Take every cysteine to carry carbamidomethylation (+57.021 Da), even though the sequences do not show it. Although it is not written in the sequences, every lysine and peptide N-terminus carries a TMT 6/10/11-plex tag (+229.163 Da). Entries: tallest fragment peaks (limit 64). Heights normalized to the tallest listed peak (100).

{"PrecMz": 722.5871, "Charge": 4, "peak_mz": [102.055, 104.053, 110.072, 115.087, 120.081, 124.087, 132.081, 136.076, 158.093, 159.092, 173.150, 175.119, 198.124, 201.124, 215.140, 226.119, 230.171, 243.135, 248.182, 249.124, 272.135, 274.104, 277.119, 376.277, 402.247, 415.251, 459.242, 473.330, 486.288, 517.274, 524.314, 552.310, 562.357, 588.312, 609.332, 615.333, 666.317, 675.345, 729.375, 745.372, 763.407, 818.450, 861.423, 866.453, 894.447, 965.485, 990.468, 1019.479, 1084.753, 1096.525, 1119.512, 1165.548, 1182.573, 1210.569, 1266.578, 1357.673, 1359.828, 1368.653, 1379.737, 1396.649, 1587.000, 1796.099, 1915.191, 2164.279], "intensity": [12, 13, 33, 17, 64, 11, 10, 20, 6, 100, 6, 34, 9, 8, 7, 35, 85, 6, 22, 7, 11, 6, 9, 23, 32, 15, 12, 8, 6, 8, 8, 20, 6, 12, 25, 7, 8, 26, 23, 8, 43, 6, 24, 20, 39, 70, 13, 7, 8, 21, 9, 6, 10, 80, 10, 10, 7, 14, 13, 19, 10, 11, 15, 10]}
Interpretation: ANHGPGMAMNWPQFEEWSADLNR
Match confidence: 99%
Mods: only the fixed ones | Molecular formula: C124[13C]4H184N35[15N]O37S2 | Calculated mass: 2886.3169 Da | Share of listed intensity explained: 75% | Cleavages seen: 18 of 22 | Protein's organism: Homo sapiens | Observed mass: 2886.319 Da | Stretches of unproven order: A1-N2, P5-G6, P12-Q13, L21-N22
Peak labels: 159.092 imm. W | 230.171 cleaved tag | 1210.569 b10 | 965.485 b8 | 120.081 imm. F | 763.407 b6 | 894.447 b7 | 226.119 int PQ | 175.119 y1 | 110.072 imm. H | 402.247 y3 | 675.345 y6 | 609.332 b4 | 861.423 y7 | 1096.525 b9 | 552.310 b3 | 866.453 a7 | 1396.649 b11 | 415.251 b2 | 1368.653 a11 | 104.053 imm. M | 990.468 y8 | 588.312 y5 | 102.055 imm. E | 272.135 y2-NH3 | 1182.573 a10 | 1266.578 y10 | 198.124 int PQ-CO | 1119.512 y9 | 277.119 int FE | 517.274 y4 | 524.314 a3 | 249.124 int FE-CO | 274.104 int SAD | 158.093 y1-NH3

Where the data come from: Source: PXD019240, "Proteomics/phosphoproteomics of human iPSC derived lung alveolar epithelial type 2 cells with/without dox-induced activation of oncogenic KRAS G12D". The sample is from Homo sapiens. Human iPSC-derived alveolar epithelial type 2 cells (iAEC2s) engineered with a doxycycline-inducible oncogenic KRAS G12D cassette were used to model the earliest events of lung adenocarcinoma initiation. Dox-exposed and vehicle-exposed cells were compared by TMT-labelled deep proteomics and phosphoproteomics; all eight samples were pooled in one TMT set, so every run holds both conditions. Digestion was done with trypsin. MS/MS acquired on Q Exactive HF-X. The software merged each recognised isotope cluster into one peak at charge 1.